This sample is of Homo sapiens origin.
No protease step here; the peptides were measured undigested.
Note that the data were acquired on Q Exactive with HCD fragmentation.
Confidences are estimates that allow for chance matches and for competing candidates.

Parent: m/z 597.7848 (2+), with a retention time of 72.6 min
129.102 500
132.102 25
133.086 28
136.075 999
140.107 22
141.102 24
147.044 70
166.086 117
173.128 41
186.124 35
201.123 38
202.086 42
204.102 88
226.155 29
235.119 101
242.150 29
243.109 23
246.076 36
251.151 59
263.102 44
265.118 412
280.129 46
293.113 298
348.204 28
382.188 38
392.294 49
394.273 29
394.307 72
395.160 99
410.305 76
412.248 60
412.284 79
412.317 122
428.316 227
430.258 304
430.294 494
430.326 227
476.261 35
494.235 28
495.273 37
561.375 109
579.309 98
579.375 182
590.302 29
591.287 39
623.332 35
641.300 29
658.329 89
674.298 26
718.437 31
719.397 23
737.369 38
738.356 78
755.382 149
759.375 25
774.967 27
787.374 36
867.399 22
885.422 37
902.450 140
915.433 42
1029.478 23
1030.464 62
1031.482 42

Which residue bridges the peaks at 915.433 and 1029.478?
The gap equals 114.045 and corresponds to asparagine (N), which has a residue mass of 114.043.

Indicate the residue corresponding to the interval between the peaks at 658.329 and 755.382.
Gap of 97.053 observed, consistent with residue mass 97.053 for proline (P).

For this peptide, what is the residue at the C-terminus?
Phenylalanine, i.e. F.

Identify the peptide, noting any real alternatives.
  YEFPHLQNF | very high

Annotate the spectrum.
y1 166.086
y2 280.129
y5 658.329
y6 755.382
y7 902.450
b2 293.113
b5 674.298
b6 787.374
b7 915.433
b8 1029.478
y2-17 263.102
y5-17 641.300
y6-17 738.356
y7-17 885.422
a2 265.118
internal PHL 348.204
internal FPH 382.188
internal PHLQ 476.261
internal FPHL 495.273
internal PHLQN 590.302
imm(Y) 136.075